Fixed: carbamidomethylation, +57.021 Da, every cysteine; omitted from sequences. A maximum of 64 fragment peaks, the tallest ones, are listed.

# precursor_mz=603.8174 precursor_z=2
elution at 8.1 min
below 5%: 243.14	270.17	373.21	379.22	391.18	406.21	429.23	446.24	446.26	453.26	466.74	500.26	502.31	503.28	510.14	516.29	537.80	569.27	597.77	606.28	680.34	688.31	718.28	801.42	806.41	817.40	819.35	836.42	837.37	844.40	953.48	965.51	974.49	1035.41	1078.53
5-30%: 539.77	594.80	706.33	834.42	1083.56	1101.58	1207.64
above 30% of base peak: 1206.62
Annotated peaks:
373.21	y4
801.42	y7 +YHK
1078.53	y9 +NY
539.77	y9++
243.14	b2 +KN
406.21	b3 +Y
569.27	b4 +Y
706.33	b5 +H
834.42	b6 +K
1101.58	b9 +PVA
688.31	b5-H2O
817.40	b6-NH3
1083.56	b9-H2O
594.80	prec-H2O++
1206.62	prec
Leading candidate: KNYYHKPVAS (0.99)
PTMs: none
Calculated monoisotopic mass: 1205.6193 Da
Matched intensity: 75%
Protein: TonB-dependent Receptor Plug Domain (SAMN05444388_10978, A0A1M5S0F2)
Protein's organism: Flavobacterium johnsoniae
Peptide ends: one end was not made by the enzyme
Stretches of unproven order: P7-A9

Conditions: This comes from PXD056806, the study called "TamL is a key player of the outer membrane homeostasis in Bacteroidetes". Taxon: Flavobacterium johnsoniae. Recorded for this sample: medium: CYE medium. The proteins underwent trypsin digestion. The data come from timsTOF Pro.